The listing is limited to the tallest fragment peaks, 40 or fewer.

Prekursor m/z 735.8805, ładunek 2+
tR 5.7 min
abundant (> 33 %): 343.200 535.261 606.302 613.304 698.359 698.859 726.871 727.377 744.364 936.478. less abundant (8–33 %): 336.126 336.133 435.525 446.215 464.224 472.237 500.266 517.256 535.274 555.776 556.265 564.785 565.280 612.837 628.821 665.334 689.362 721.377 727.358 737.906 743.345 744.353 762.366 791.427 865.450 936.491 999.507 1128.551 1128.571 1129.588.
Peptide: (pyro)-QHSKAAHKQEPGLG, 0.99
Mods: cyclisation to pyroglutamate on the N-terminus
Monoisotopic mass: 1469.7375 Da
Bonds covered: 9 of 13
Protein: Medium-chain specific acyl-CoA dehydrogenase, mitochondrial (Acadm, P45952)
Position in protein: 23-36
Taxon: Mus musculus
Precursor neutral mass: 1469.746 Da
Order taken from the database: Q1-S3, K8-Q9, G12-L13
Fragment matches: y4 343.200; y5 472.237; y8 865.450; y9 936.491; b3 336.133; b4 464.224; b5 535.261; b6 606.302; b7 743.345; b9 999.507; b9++ 500.266; b10 1128.551; b10++ 564.785; b11++ 613.304; b13++ 698.359; b4-H2O 446.215; b5-H2O 517.256; b10-H2O++ 555.776; b10-NH3++ 556.265; b13-H2O++ 689.362; p-H2O++ 726.871; p-NH3++ 727.358

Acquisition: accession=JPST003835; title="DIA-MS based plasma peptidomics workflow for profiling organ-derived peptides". Taxonomy: Mus musculus. Conditions of this sample: material: liver; extract: endogenous peptide extract. Digestion: none; peptides measured without protease treatment. Spectra from timsTOF HT.